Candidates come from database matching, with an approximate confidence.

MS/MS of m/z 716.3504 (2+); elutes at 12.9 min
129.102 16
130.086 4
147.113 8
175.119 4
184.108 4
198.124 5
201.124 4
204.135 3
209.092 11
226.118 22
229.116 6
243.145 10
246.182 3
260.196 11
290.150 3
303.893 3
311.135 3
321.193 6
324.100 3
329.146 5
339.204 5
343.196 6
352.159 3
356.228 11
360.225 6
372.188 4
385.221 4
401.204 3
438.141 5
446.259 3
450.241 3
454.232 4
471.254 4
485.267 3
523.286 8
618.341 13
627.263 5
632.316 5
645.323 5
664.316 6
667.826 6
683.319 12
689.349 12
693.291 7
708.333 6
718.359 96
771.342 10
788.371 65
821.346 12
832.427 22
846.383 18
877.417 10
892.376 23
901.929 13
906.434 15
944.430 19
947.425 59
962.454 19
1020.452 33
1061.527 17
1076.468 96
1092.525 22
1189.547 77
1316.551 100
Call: NKLETYC[Carbamidomethyl]YNVK (confidence 99%)
Modifications: carbamidomethylation on C7; Formula: C63H98N16O20S; Monoisotopic mass: 1430.6864 Da; Explained intensity: 39%; Cleavages seen: 9 of 10; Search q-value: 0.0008; Stretches of unproven order: N1-K2
Explained peaks: y1-H2O at 129.10; y1-NH3 at 130.09; y1 at 147.11; b2-NH3 at 226.12; b2 at 243.15; y2 at 246.18; b3-NH3 at 339.20; y3-NH3 at 343.20; b3 at 356.23; y3 at 360.23; internal C[Carbamidomethyl]YN at 438.14; b4 at 485.27; y4 at 523.29; y5 at 683.32; y6 at 846.38; b7-NH3 at 892.38; y7 at 947.43; y8 at 1076.47; y9 at 1189.55

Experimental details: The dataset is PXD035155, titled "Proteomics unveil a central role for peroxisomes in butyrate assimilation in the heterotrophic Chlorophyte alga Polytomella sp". Derived from Polytomella sp. SAG 198.80. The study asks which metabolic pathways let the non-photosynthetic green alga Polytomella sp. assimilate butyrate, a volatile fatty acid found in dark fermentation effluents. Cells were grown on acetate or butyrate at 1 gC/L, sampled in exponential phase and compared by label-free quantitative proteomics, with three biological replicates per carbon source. Sample conditions: strain: SAG 198.80; material: cells; medium: HBP medium with butyrate (1 gC/L); time: exponential growth phase. enzyme=trypsin. Note that the instrument was Q Exactive HF.